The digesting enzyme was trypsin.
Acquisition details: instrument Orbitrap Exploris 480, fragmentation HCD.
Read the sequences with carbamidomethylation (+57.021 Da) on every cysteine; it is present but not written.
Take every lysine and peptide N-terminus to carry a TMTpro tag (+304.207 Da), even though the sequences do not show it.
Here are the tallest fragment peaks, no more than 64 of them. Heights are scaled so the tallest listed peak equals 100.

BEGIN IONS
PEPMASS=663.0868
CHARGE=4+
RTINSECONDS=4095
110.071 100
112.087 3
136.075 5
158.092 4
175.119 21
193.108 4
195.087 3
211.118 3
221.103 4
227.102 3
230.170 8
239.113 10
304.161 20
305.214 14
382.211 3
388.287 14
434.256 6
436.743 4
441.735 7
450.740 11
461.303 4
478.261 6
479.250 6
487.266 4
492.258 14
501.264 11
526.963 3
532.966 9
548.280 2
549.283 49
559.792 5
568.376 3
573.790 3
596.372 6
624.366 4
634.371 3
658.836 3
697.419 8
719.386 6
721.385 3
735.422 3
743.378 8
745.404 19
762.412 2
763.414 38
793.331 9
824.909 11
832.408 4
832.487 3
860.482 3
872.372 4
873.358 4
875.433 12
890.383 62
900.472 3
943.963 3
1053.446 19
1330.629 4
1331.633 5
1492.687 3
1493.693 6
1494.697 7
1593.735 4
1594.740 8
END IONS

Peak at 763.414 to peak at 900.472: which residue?
The distance between the peaks is 137.058, which fits the residue mass of histidine (H), 137.059.

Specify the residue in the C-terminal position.
R, arginine.

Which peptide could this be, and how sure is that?
  EDITHTYKYPEGSSEER	0.99

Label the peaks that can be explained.
y1+ +R	175.119
y2+ +E	304.161
y7+	793.331
y8+ +P	890.383
y9+ +Y	1053.446
y10++ +K	743.378
y11++ +Y	824.909
y12++ +T	875.433
y13++ +H	943.963
b1+ +E	434.256
b2+ +D	549.283
b4+ +IT	763.414
b5+ +H	900.472
b5++	450.740
b6++ +T	501.264
b8+++ +YK	532.966
y1-NH3+	158.092
y8-H2O+	872.372
y8-NH3+	873.358
b4-H2O+	745.404
b5-H2O++	441.735
b6-H2O++	492.258
b7-H2O++	573.790
a3+	634.371
a4+	735.422
prec-NH3++++	658.836
int TH-CO	211.118
int TH-H2O	221.103
int PE	227.102
int TH	239.113
int YK-CO	568.376
int YK	596.372
int TYK	697.419
int TYKY	860.482
imm(H)	110.071
imm(R-NH3)	112.087
imm(Y)	136.075
intact tag	305.214

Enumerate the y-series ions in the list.
y1, y2, y7, y8, y9, y10, y11, y12 and y13.